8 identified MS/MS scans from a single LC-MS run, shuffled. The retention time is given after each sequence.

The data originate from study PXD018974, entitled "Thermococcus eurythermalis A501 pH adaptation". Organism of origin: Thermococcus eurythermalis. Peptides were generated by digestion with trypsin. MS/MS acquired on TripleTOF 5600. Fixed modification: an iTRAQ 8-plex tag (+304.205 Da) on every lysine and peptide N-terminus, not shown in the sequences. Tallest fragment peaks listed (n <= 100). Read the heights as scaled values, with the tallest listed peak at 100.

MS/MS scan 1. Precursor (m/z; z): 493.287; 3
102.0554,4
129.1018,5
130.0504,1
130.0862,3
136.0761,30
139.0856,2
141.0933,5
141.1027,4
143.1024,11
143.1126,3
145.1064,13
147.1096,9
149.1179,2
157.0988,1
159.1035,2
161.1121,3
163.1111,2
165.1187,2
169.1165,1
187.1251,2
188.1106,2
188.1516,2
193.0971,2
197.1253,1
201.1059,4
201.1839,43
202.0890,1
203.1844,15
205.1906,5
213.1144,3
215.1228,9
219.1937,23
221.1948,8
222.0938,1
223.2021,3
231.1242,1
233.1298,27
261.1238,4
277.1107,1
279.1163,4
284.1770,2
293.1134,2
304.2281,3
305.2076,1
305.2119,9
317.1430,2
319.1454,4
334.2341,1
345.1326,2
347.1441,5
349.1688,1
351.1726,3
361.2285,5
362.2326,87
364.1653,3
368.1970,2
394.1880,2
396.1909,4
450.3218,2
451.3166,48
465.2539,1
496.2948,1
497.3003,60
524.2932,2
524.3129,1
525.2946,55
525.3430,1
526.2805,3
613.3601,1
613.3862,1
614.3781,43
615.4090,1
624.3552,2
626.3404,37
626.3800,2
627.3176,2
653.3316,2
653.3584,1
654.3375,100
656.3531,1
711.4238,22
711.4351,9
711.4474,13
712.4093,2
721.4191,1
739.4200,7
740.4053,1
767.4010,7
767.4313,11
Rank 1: GYELPYK - 0.99
Annotation: 451.3166 y1, 614.3781 y2, 711.4351 y3, 362.2326 b1, 525.2946 b2, 654.3375 b3, 334.2341 a1, 497.3003 a2, 626.3404 a3, 739.4200 p^2, 233.1298 int. PY-28, 261.1238 int. PY, 293.1134 int. YE, 102.0554 E immonium, 136.0761 Y immonium, 305.2119 intact tag
Recorded at 20.8 min

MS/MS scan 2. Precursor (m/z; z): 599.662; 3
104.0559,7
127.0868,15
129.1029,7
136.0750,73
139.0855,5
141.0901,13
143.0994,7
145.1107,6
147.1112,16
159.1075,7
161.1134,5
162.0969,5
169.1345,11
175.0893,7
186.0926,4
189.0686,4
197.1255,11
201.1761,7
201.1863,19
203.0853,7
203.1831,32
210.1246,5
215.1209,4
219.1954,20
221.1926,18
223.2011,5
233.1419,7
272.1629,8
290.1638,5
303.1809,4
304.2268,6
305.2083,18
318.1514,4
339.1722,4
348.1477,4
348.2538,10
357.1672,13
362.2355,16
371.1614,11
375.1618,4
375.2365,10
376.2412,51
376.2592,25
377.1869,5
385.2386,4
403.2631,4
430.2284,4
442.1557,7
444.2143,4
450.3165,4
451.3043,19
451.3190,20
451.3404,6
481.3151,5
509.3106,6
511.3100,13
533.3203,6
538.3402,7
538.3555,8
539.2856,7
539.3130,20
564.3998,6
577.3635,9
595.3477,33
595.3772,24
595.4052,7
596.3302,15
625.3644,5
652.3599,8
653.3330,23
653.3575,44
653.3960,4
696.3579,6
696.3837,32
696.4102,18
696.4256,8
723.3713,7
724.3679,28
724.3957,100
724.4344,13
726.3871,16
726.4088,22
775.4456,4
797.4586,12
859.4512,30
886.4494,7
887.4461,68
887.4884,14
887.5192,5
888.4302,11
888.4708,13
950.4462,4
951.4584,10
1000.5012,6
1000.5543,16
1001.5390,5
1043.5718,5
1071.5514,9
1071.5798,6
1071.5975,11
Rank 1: AYGGAYLAMGSK - 0.99
Annotation: 451.3190 y1, 538.3555 y2, 595.3772 y3, 726.4088 y4, 797.4586 y5, 376.2412 b1, 539.3130 b2, 596.3302 b3, 653.3575 b4, 724.3957 b5, 887.4461 b6, 1000.5543 b7, 1071.5798 b8, 577.3635 y3-18, 348.2538 a1, 511.3100 a2, 625.3644 a4, 859.4512 a6, 1043.5718 a8, 136.0750 Y immonium, 305.2083 intact tag
Recorded at 24.9 min

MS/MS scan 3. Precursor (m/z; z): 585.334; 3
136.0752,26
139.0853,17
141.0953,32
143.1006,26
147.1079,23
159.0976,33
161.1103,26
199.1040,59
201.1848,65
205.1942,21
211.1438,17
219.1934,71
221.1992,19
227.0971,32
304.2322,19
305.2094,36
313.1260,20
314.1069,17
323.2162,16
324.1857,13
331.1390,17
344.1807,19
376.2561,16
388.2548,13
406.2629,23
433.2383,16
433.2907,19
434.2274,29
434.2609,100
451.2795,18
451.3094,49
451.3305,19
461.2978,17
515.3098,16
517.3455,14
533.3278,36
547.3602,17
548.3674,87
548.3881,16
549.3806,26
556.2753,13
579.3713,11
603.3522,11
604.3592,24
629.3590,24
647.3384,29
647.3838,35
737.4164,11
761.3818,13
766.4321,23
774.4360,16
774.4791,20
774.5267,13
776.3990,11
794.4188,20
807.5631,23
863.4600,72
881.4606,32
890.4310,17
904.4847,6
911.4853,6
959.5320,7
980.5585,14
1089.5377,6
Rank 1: EVNFSVPEPK - 0.99
Annotation: 451.3094 y1, 548.3674 y2, 774.4791 y4, 434.2609 b1, 533.3278 b2, 647.3838 b3, 794.4188 b4, 881.4606 b5, 980.5585 b6, 515.3098 b2-18, 629.3590 b3-18, 776.3990 b4-18, 863.4600 b5-18, 406.2629 a1, 305.2094 intact tag
Recorded at 25.5 min

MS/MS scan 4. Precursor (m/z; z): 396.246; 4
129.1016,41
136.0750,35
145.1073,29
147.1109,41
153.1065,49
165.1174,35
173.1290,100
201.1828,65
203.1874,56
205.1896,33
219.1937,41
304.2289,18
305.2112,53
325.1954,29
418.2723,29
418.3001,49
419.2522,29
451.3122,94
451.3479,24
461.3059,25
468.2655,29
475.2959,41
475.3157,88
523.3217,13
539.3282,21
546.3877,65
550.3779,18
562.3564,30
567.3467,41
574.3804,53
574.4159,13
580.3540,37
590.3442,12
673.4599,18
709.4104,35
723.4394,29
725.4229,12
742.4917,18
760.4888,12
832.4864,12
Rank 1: LGVVSIEEK - 0.99
Annotation: 451.3122 y1, 580.3540 y2, 709.4104 y3, 418.3001 b1, 475.3157 b2, 574.3804 b3, 673.4599 b4, 760.4888 b5, 562.3564 y2-18, 742.4917 b5-18, 546.3877 a3, 305.2112 intact tag
Recorded at 27.9 min

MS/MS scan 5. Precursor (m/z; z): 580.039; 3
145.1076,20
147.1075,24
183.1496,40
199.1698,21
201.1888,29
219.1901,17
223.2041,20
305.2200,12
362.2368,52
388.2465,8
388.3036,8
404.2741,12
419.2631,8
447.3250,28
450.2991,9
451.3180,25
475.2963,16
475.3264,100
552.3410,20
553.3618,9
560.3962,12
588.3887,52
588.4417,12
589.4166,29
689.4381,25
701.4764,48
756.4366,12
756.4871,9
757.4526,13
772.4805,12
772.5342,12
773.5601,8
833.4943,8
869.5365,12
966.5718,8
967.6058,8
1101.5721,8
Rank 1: GILIAPIGFTK - 0.99
Annotation: 451.3180 y1, 756.4366 y4, 869.5365 y5, 966.5718 y6, 362.2368 b1, 475.3264 b2, 588.3887 b3, 701.4764 b4, 772.5342 b5, 475.2963 y6-17^2, 447.3250 a2, 560.3962 a3
Recorded at 45.7 min

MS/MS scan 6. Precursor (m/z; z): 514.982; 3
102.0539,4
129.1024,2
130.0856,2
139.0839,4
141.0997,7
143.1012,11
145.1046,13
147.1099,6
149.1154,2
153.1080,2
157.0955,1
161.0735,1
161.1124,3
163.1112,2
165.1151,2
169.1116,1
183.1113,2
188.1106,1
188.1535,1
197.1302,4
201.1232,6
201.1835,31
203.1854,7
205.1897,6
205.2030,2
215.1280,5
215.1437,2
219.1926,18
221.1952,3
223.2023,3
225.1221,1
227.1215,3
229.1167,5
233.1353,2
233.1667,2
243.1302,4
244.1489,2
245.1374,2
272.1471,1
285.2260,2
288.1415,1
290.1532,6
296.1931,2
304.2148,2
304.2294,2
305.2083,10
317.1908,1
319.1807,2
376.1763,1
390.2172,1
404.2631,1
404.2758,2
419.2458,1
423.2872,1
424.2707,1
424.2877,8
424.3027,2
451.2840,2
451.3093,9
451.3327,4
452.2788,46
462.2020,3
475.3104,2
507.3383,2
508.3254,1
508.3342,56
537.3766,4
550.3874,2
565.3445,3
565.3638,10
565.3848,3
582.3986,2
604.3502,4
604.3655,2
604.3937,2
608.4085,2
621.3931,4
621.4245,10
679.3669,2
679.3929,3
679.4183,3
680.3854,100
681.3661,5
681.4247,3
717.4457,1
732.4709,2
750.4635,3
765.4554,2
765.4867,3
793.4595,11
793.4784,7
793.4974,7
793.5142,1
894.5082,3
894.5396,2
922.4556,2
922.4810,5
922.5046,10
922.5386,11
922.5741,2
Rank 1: FLDLEIGK - 0.99
Annotation: 451.3093 y1, 508.3342 y2, 621.4245 y3, 750.4635 y4, 452.2788 b1, 565.3638 b2, 680.3854 b3, 793.4784 b4, 922.5046 b5, 604.3937 y3-17, 732.4709 y4-18, 423.2872 y5-18^2, 424.2877 a1, 537.3766 a2, 765.4867 a4, 894.5082 a5, 201.1232 int. LD-28, 225.1221 int. LE-18, 229.1167 int. LD, 243.1302 int. LE, 102.0539 E immonium, 305.2083 intact tag
Recorded at 47.3 min

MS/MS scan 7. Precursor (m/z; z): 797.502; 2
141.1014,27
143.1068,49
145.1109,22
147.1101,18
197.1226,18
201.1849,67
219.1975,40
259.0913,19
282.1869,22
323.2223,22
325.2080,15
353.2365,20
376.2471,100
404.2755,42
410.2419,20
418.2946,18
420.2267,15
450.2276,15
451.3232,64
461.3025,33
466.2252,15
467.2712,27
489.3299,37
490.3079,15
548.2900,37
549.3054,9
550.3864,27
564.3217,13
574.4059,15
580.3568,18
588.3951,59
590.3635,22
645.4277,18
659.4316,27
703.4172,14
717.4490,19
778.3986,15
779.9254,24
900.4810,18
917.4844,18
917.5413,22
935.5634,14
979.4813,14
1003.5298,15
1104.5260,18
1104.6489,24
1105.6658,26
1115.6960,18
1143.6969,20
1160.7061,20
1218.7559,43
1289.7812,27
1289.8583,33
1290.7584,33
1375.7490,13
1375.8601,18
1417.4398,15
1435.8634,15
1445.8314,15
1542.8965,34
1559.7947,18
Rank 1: AIVAEEILK - 0.99
Annotation: 451.3232 y1, 935.5634 y5, 1105.6658 y7, 1218.7559 y8, 376.2471 b1, 489.3299 b2, 588.3951 b3, 659.4316 b4, 1143.6969 b8, 1115.6960 a8
Recorded at 41.5 min

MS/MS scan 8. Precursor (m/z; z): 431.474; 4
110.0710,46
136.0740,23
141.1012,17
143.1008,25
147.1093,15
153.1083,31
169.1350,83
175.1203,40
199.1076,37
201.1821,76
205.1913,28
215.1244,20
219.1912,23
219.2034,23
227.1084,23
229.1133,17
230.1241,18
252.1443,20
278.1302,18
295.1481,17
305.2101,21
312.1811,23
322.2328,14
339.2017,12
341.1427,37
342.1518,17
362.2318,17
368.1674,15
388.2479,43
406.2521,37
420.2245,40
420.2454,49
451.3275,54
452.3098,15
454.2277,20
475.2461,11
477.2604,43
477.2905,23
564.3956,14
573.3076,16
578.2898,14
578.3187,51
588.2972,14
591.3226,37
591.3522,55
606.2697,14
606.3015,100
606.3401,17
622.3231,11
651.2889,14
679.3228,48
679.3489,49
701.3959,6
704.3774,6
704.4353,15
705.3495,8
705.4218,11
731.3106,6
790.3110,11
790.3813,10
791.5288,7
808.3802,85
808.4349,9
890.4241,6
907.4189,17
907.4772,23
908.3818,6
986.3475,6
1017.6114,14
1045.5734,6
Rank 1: DGELPVEGFYHR - 0.99
Annotation: 175.1203 y1, 312.1811 y2, 475.2461 y3, 622.3231 y4, 679.3228 y5, 227.1084 y5^3, 808.3802 y6, 907.4189 y7, 454.2277 y7^2, 420.2454 b1, 477.2604 b2, 606.3015 b3, 295.1481 y2-17, 790.3813 y6-18, 890.4241 y7-17, 588.2972 b3-18, 701.3959 b4-18, 578.3187 a3, 368.1674 int. GFY, 110.0710 H immonium, 136.0740 Y immonium, 305.2101 intact tag
Recorded at 26.0 min